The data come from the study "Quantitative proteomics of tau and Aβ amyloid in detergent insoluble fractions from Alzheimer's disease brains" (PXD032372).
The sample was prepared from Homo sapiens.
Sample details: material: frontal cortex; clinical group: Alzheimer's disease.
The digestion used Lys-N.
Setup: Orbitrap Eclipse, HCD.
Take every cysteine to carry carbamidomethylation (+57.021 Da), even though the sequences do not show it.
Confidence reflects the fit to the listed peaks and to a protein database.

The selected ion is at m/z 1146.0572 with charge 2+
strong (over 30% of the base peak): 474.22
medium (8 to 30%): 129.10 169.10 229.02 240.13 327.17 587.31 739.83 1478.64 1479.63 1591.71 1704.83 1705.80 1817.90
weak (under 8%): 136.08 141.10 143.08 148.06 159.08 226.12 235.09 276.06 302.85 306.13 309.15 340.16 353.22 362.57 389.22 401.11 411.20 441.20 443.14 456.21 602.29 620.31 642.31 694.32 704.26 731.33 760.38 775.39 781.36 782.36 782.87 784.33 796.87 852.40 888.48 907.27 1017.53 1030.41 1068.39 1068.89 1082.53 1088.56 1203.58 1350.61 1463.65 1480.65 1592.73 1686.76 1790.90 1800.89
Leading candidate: KPYEGSILEADCDILIPAASE (prob. 99%)
PTMs: only the fixed ones | Precursor error: -1.8 ppm | Bond coverage: 13 of 20 | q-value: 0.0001 | From protein: Glutamate dehydrogenase 1, mitochondrial (GLUD1, P00367) | Measured neutral mass: 2290.100 Da | Residues the ladder does not order: K1-Y3, E4-I7, C12-D13, P17-A18
Fragment ions: 136.08 Imm-Y, 141.10 internal PA-CO, 143.08 internal AA, 148.06 y1, 159.08 internal AS, 169.10 internal PA, 235.09 y2, 240.13 internal PAA, 276.06 internal DC, 306.13 y3, 327.17 internal PAAS, 353.22 internal IPAA, 389.22 b3, 456.21 y5-H2O, 474.22 y5, 587.31 y6, 602.29 b11²⁺, 739.83 b13²⁺, 775.39 b7, 888.48 b8, 1017.53 b9, 1088.56 b10, 1203.58 b11, 1478.64 b13, 1591.71 b14, 1800.89 b16-NH3, 1817.90 b16